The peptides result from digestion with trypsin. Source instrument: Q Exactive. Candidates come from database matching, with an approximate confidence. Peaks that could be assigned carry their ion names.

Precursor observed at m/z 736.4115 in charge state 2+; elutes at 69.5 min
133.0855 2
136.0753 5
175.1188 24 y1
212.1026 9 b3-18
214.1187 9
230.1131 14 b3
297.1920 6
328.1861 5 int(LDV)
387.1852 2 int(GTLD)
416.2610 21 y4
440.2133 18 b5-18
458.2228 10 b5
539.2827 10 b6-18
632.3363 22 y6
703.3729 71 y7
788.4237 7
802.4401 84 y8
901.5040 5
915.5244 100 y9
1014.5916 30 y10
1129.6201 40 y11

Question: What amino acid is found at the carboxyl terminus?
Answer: Arginine, written R.

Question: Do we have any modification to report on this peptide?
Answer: No.

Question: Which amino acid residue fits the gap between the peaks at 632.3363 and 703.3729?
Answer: Subtraction gives 71.0366, which matches the residue mass of alanine (A) (71.0371).

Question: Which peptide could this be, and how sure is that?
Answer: {"AGTLDVLVATDVAAR": "very strong"}

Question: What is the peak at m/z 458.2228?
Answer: The peak at m/z 458.2228 is the ion b5, which here means the first 5 residues (AGTLD), charge 1+.

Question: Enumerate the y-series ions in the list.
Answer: y1, y4, y6, y7, y8, y9, y10 and y11.

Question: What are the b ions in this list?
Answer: b3 and b5.